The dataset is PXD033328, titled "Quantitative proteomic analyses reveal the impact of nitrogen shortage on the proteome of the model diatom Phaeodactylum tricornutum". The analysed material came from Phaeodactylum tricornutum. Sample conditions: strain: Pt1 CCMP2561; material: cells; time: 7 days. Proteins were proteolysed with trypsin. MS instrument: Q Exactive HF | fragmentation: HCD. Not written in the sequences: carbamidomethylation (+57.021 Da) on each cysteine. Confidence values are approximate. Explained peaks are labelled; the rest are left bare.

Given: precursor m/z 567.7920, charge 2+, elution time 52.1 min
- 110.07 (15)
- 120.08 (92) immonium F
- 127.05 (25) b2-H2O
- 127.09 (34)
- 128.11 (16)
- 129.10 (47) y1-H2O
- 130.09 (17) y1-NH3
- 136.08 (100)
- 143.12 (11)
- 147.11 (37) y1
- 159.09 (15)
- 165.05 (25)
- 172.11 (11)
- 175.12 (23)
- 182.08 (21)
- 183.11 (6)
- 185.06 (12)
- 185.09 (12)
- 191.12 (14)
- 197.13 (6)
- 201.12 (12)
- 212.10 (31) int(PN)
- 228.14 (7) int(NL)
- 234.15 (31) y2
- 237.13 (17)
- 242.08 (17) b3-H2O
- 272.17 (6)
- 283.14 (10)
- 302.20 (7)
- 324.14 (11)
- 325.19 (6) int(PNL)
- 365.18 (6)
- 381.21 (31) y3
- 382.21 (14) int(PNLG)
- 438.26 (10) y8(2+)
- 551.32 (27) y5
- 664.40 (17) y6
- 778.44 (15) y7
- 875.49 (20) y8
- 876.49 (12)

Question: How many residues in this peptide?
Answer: 11 amino acid residues.

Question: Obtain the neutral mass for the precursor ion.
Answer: Neutral mass = 2 × (m/z − 1.00728) = 1133.569 Da.

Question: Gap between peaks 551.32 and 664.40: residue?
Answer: With a residue mass of 113.08, leucine or isoleucine (L/I) matches the gap of 113.08.

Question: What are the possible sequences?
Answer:
* GSDPNLGIFSK (99%)

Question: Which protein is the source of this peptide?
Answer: Large ribosomal subunit protein bL25 L25 domain-containing protein (PTTT1_LOCUS27224, A0A8J9TEF3), residues 85 to 95.